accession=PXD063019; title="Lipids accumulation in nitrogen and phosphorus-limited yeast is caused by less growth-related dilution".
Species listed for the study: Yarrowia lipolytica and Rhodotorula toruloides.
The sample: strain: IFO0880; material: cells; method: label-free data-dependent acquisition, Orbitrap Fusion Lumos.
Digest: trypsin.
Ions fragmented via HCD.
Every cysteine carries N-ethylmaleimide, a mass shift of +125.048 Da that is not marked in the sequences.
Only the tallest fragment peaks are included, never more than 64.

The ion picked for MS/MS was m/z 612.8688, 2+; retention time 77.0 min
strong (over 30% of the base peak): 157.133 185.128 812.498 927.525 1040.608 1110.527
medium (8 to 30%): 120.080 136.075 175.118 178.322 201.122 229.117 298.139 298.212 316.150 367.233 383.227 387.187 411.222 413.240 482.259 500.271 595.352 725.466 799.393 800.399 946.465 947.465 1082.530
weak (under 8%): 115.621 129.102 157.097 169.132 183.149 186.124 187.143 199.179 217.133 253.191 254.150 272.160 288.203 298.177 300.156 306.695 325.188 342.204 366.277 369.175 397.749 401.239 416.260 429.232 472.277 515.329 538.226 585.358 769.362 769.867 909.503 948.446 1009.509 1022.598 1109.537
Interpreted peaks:
- 175.118: y1 +R
- 288.203: y2 +L
- 416.260: y3 +Q
- 515.329: y4 +V
- 306.695: y5++ +P
- 725.466: y6 +L
- 812.498: y7 +S
- 927.525: y8 +D
- 1040.608: y9 +L
- 185.128: b2 +AI
- 298.212: b3 +L
- 413.240: b4 +D
- 500.271: b5 +S
- 397.749: y7-H2O++
- 1022.598: y9-H2O
- 482.259: b5-H2O
- 157.133: a2
- 472.277: a5
- 201.122: internal SL
- 229.117: internal LD
- 298.139: internal LDS-H2O
- 298.177: internal SLP
- 316.150: internal LDS
- 325.188: internal PVQ
- 342.204: internal ILD
- 429.232: internal ILDS
Call: AILDSLPVQLR (99%)
Formula: C55H97N15O16 | Explained intensity: 67% | Cleavages seen: 9 of 10 | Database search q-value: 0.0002 | Neutral mass: 1223.723 Da